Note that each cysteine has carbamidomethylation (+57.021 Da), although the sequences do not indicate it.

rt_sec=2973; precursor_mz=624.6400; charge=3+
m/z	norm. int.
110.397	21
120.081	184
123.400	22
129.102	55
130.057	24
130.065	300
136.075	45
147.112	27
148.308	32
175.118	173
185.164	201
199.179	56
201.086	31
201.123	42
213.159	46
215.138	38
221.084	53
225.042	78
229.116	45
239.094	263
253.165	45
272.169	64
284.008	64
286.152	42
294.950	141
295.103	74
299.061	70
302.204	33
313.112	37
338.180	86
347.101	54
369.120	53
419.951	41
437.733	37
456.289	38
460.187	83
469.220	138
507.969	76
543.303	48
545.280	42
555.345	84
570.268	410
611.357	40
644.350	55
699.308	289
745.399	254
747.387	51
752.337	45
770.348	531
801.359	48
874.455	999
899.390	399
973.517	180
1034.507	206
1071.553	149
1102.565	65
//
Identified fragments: 120.081 -> F immonium; 136.075 -> Y immonium; 175.118 -> y1; 201.086 -> internal EA; 201.123 -> internal VE-CO; 229.116 -> internal VE; 253.165 -> b2-NH3; 286.152 -> internal VW; 338.180 -> y2; 437.733 -> b7(2+); 469.220 -> y3; 555.345 -> b4; 570.268 -> y4; 699.308 -> y5; 752.337 -> y12(2+); 770.348 -> y6; 874.455 -> b7; 899.390 -> y7; 973.517 -> b8; 1102.565 -> b9
Likeliest peptide: LRVWFGDVEAETMYR
Probability correct: 99%
Theoretical neutral mass: 1870.9036 Da
Cleavages seen: 10 of 14
From protein: Recombining binding protein suppressor of hairless (RBPJ, Q06330)
Residues whose order the peaks leave open: L1-V3, F5-D7

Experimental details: Sample from Homo sapiens. Fragment ions were generated by HCD.